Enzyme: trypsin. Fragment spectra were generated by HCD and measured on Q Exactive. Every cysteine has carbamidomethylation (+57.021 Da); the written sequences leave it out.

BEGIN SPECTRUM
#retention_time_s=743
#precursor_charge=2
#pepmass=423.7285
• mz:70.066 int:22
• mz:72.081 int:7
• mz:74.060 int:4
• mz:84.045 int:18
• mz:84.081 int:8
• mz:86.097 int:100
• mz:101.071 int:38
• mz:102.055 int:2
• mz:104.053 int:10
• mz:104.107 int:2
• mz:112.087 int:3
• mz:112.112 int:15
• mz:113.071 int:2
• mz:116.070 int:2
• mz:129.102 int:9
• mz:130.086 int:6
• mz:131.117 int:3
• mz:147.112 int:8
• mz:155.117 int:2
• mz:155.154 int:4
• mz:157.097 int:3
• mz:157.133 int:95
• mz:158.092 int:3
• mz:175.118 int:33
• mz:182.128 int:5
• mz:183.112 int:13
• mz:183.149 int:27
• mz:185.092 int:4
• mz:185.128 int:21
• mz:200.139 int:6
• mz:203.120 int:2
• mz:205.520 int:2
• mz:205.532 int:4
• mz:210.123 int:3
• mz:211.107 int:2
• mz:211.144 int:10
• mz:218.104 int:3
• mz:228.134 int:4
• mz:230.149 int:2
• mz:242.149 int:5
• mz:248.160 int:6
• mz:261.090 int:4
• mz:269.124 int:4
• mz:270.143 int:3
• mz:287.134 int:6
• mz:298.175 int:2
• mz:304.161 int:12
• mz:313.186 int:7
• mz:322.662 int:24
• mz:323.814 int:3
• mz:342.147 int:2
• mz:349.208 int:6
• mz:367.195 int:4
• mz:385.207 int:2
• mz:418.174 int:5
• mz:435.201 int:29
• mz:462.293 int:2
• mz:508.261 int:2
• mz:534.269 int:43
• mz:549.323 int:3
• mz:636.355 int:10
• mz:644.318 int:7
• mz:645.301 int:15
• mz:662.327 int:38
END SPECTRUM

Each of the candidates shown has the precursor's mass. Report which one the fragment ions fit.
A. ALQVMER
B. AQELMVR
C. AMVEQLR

Option A: ALQVMER. The matched b and y ions number 7 for A, 1 for B and 1 for C.

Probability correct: 98%
Fragment ions:
mz,ion
72.081,imm V
84.045,imm E-H2O
86.097,imm L/I
101.071,imm Q
102.055,imm E
104.053,imm M
112.087,imm R-NH3
157.133,a2
158.092,y1-NH3
175.118,y1
185.128,b2
200.139,QV-CO internal
228.134,QV internal
242.149,LQ internal
261.090,ME internal
287.134,y2-NH3
304.161,y2
313.186,b3
322.662,y5-H2O(2+)
418.174,y3-NH3
435.201,y3
534.269,y4
644.318,y5-H2O
645.301,y5-NH3
662.327,y5